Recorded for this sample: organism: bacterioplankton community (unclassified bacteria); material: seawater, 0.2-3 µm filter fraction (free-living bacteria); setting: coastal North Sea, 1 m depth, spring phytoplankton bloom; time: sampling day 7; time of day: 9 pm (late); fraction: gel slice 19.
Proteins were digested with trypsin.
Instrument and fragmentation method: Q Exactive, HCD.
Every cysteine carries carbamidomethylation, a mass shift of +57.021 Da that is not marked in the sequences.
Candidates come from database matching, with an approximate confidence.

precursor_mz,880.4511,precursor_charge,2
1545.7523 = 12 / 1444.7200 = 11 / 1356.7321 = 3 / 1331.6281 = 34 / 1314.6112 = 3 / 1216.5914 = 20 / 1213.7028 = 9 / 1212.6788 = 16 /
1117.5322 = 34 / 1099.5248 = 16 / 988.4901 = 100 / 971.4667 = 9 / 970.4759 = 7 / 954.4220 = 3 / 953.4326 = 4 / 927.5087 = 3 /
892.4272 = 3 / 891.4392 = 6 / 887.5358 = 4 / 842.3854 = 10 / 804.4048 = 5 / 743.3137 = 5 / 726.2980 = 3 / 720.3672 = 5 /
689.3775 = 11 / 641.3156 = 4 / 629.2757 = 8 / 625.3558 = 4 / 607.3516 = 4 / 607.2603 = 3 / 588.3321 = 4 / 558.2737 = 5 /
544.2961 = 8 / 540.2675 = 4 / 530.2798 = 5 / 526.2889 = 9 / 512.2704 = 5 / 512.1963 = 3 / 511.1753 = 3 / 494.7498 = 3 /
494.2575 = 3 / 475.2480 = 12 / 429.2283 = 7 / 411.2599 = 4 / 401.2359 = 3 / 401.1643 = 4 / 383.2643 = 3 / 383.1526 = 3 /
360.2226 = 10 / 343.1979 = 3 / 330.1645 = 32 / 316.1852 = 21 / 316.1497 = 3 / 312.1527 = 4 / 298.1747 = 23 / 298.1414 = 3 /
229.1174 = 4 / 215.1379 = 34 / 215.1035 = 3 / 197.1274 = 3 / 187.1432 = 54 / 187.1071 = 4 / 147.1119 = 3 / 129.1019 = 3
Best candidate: TITLDVEPSDTIDNVK
ID confidence: firm, 99%
Close rivals: nothing close
Modifications: none
Molecular formula: C75H126N18O30
Monoisotopic mass: 1758.8887 Da
Precursor mass error: -0.6 ppm
Order not shown by the fragments: T1-I2, N14-V15
Marked peaks: 129.1019: y1-H2O+ | 147.1119: y1+ | 187.1071: int(DV-CO) | 187.1432: a2+ | 197.1274: b2-H2O+ | 215.1035: int(DV) | 215.1379: b2+ | 229.1174: int(LD) | 298.1747: b3-H2O+ | 312.1527: int(TLD-H2O) | 316.1852: b3+ | 330.1645: int(TLD) | 343.1979: y3-NH3+ | 360.2226: y3+ | 401.1643: int(PSDT) | 411.2599: b4-H2O+ | 475.2480: y4+ | 494.7498: y9++ | 526.2889: b5-H2O+ | 544.2961: b5+ | 588.3321: y5+ | 625.3558: b6-H2O+ | 629.2757: int(PSDTID) | 689.3775: y6+ | 804.4048: y7+ | 891.4392: y8+ | 970.4759: y9-H2O+ | 971.4667: y9-NH3+ | 988.4901: y9+ | 1099.5248: y10-H2O+ | 1117.5322: y10+ | 1216.5914: y11+ | 1314.6112: y12-NH3+ | 1331.6281: y12+ | 1444.7200: y13+ | 1545.7523: y14+